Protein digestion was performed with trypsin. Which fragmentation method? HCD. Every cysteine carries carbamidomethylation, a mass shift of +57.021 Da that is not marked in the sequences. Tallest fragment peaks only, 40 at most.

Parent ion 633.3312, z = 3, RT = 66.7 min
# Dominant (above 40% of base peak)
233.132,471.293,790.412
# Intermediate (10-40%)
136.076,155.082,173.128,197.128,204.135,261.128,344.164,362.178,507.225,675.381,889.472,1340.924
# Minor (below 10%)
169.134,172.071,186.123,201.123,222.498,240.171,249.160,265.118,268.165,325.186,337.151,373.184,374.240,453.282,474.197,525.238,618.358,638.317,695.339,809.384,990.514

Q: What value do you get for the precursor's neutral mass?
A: Mass (neutral) 1896.972 Da, computed as (m/z − 1.00728) × 3.

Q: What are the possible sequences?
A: M(ox)LTYIGNVTVN(deam)GFPGIGK [0.99]

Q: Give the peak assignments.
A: 471.293 y5, 790.412 y8, 233.132 a2, 261.128 b2, 173.128 int. VT-CO, 344.164 b3-H2O, 889.472 y9, 155.082 int. PG, 675.381 y7, 507.225 b4-H2O, 204.135 y2, 136.076 imm Y, 197.128 b2-CH4SO, 362.178 b3, 268.165 int. PGI, 638.317 b5, 525.238 b4, 809.384 b7, 990.514 y10, 695.339 b6, 172.071 int. GN, 186.123 y2-H2O, 618.358 y6, 265.118 int. TY, 374.240 y4, 325.186 int. PGIG, 201.123 int. VT

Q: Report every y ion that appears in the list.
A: y2, y4, y5, y6, y7, y8, y9 and y10.

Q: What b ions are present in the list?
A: b2, b3, b4, b5, b6 and b7.

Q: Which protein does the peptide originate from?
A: Pyruvate carboxylase (pyc, Q9KWU4), residues 471 to 488.

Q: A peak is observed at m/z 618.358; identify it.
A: m/z 618.358 is identified as y6, representing the last 6 residues (FPGIGK), charge 1+.